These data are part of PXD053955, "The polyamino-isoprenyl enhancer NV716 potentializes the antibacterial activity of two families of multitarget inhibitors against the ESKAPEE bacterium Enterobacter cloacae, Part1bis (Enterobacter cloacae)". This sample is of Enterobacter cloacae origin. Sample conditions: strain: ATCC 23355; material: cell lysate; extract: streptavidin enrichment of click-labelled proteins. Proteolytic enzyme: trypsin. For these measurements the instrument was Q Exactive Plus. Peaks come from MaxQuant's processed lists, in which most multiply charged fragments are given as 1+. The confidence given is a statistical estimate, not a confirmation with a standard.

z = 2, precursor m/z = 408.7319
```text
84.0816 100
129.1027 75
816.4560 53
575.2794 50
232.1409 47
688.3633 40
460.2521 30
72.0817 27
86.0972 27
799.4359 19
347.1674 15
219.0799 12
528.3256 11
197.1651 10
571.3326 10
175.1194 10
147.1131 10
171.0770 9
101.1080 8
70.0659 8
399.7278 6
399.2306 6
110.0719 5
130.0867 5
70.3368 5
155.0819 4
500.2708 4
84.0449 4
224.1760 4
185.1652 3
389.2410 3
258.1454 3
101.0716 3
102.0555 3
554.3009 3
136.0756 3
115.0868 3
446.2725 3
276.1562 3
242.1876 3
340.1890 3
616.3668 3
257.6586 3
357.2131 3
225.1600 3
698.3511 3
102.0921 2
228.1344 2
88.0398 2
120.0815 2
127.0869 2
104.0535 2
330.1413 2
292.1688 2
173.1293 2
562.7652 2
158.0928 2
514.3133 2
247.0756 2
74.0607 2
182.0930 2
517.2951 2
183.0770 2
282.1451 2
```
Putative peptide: KLDLN[+0.9840]GR
P(correct): 99%
Modified residues: deamidation on N5 | Molecular formula: C34H61N11O12 | Calculated monoisotopic mass: 815.4501 Da | Error: -1.1 ppm | Intensity explained: 58% | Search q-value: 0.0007 | Order not shown by the fragments: none
Assignments: 84.08 imm K-NH3, 86.10 imm L/I, 88.04 imm D, 101.11 a1, 158.09 y1-NH3, 175.12 y1, 224.18 b2-H2O, 225.16 b2-NH3, 232.14 y2, 242.19 b2, 330.14 y3-NH3, 340.19 b3-NH3, 347.17 y3, 357.21 b3, 399.73 prec-H2O^2, 460.25 y4, 575.28 y5, 688.36 y6, 816.46 prec